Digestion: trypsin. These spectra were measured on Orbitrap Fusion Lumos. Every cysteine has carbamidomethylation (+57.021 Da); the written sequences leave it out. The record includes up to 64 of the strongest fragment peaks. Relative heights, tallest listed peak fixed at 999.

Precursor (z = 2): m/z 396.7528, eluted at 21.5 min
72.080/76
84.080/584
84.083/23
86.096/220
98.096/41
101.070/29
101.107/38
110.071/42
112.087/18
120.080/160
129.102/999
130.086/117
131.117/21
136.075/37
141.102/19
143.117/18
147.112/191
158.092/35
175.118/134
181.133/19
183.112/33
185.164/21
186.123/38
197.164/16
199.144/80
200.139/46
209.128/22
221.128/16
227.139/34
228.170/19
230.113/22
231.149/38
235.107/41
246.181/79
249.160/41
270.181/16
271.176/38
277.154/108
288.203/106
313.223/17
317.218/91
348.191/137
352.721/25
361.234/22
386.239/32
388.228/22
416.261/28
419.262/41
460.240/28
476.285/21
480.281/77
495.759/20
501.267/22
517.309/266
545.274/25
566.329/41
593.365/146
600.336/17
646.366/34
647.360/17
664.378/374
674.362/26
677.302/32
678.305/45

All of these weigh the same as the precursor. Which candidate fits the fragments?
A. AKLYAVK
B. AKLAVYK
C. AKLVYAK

(A)

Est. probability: 99%
Peak annotations: y1 at 147.11 | y2 at 246.18 | y3 at 317.22 | y4 at 480.28 | y5 at 593.37 | y6++ at 361.23 | b2 at 200.14 | b3 at 313.22 | b4 at 476.29 | y1-H2O at 129.10 | y1-NH3 at 130.09 | y2-H2O at 228.17 | y6-NH3++ at 352.72 | b2-NH3 at 183.11 | int LYA at 348.19 | V immonium at 72.08 | K-NH3 immonium at 84.08 | L/I immonium at 86.10 | K immonium at 101.11 | Y immonium at 136.08